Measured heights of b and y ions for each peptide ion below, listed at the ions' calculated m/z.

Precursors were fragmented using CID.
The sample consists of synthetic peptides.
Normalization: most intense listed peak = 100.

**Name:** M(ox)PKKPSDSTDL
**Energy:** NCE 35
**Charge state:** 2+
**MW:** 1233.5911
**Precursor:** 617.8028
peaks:
245.10:3 b2
247.13:4 y2
343.19:2 b6^2
373.19:2 b3
400.70:3 b7^2
435.21:5 y4
444.22:3 b8^2
494.74:6 b9^2
495.76:36 y9^2
501.29:7 b4
550.24:4 y5
552.26:100 b10^2
598.34:1 b5
637.27:1 y6
734.32:18 y7
800.40:10 b7
862.42:14 y8
887.43:1 b8
990.51:9 y9
1087.56:1 y10
1103.50:1 b10

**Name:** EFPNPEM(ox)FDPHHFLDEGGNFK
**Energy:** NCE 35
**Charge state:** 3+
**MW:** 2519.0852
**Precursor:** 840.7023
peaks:
277.12:2 b2
294.18:1 y2
326.16:1 y6^2
374.17:2 b3
383.67:1 y7^2
408.22:1 y3
440.21:1 y8^2
465.25:1 y4
488.21:1 b4
513.75:1 y9^2
522.27:2 y5
582.28:2 y10^2
585.27:4 b5
651.31:6 y6
679.28:4 b11^2
699.33:100 y12^2
714.31:2 b6
747.81:3 b12^2
756.85:8 y13^2
766.34:5 y7
830.38:10 y14^2
861.34:1 b7
879.42:2 y8
903.90:11 y15^2
935.40:1 b15^2
968.42:2 y16^2
1008.41:4 b8
1016.95:60 y17^2
1026.49:4 y9
1073.97:4 y18^2
1113.96:1 b19^2
1123.44:28 b9
1163.55:3 y10
1300.61:1 y11
1397.66:2 y12

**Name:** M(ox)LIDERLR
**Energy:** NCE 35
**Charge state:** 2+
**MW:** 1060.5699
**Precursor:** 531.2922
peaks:
175.12:42 y1
261.13:14 b2
287.18:100 y4^2
288.20:13 y2
344.69:10 y5^2
374.21:21 b3
387.69:1 b6^2
401.23:15 y6^2
444.24:33 b7^2
444.30:33 y3
457.77:9 y7^2
489.24:46 b4
573.35:79 y4
618.28:6 b5
688.37:16 y5
774.38:4 b6
801.46:8 y6
887.47:14 b7
914.54:1 y7

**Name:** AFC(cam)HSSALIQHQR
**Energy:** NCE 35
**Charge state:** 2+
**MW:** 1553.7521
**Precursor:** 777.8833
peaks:
303.18:15 y2
379.14:10 b3
433.25:1 y7^2
440.24:42 y3
476.77:1 y8^2
494.24:1 b9^2
516.20:19 b4
520.29:9 y9^2
558.27:4 b10^2
568.30:92 y4
588.82:38 y10^2
603.23:31 b5
626.80:2 b11^2
668.83:77 y11^2
681.38:62 y5
690.27:13 b6
742.36:14 y12^2
761.30:36 b7
794.46:49 y6
865.50:41 y7
874.39:46 b8
952.53:82 y8
987.47:53 b9
1039.56:100 y9
1115.53:30 b10
1176.62:37 y10
1252.59:16 b11
1336.65:3 y11
1380.65:13 b12